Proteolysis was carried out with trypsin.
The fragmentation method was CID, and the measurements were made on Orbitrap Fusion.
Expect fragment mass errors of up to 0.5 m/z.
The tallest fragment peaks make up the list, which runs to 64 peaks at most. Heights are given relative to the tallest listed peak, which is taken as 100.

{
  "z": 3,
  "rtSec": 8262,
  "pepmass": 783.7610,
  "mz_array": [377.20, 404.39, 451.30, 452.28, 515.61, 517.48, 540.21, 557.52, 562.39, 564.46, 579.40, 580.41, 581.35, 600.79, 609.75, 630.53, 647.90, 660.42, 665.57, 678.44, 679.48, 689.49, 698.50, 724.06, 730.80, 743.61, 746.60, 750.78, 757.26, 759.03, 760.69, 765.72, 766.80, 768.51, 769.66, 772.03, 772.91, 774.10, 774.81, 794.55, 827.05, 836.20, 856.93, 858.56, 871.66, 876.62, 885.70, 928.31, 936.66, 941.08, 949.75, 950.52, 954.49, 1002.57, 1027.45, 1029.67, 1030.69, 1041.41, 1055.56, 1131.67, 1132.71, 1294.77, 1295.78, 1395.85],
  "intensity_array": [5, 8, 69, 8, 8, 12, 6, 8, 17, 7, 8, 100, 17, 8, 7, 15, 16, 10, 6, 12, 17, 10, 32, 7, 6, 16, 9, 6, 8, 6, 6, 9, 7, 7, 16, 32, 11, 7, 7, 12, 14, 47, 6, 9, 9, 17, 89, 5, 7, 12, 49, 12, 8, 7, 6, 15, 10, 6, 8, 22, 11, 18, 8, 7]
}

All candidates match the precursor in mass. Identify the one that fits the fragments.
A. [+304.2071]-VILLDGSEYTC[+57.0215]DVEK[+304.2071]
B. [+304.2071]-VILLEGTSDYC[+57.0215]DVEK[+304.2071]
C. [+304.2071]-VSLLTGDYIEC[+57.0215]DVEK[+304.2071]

A = [+304.2071]-VILLDGSEYTC[+57.0215]DVEK[+304.2071]. Number of matched b and y ions: 17 for A, 12 for B and 8 for C.

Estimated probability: 99%
Peak identities:
y2 580.41
b13^2 885.70
y1 451.30
b14^2 949.75
b12^2 836.20
b10^2 698.50
b8 1131.67
b9 1294.77
y2-H2O 562.39
y3 679.48
b13-H2O^2 876.62
y2 M+1 581.35
b4 743.61
b9^2 647.90
b11-H2O^2 769.66
b3 630.53
b12-H2O^2 827.05
b14-H2O^2 941.08
y4 794.55
b2 517.48
b8 M+1 1132.71
b10-H2O^2 689.49
b5 858.56
y10^2 746.60
b1 404.39
y6 1055.56
y5 954.49
b9 M+1 1295.78
b8-H2O^2 557.52
y1 M+1 452.28
y7^2 609.75
b10 1395.85
b7 1002.57
y8-H2O^2 665.57